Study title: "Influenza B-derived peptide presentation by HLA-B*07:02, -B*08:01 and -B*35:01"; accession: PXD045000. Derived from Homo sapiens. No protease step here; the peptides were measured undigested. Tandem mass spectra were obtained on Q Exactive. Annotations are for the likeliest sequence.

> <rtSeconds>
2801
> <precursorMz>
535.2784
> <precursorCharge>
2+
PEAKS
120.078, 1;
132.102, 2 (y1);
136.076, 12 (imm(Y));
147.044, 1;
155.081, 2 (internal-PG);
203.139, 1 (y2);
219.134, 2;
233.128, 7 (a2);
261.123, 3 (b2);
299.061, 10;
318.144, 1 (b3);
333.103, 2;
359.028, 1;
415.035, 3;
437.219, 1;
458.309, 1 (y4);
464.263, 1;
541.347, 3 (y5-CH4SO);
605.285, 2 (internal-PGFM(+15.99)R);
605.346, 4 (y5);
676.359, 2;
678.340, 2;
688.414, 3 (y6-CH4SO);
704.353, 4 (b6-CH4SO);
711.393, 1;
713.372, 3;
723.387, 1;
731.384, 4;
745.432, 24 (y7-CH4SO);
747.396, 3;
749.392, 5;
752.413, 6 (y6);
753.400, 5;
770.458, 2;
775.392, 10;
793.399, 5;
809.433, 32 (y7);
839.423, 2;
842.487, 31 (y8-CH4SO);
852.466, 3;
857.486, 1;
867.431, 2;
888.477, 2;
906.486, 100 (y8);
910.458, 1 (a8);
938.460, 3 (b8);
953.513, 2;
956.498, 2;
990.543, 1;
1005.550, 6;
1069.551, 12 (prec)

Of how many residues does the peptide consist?
Number of residues: 9.

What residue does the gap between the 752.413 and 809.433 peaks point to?
The observed gap, 57.020, agrees with the residue mass of glycine (G), 57.021.

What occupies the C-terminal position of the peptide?
Leucine or isoleucine, i.e. L/I.

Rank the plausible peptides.
  YPGFM(+15.99)RVAL (0.99)

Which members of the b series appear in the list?
b2, b3 and b8.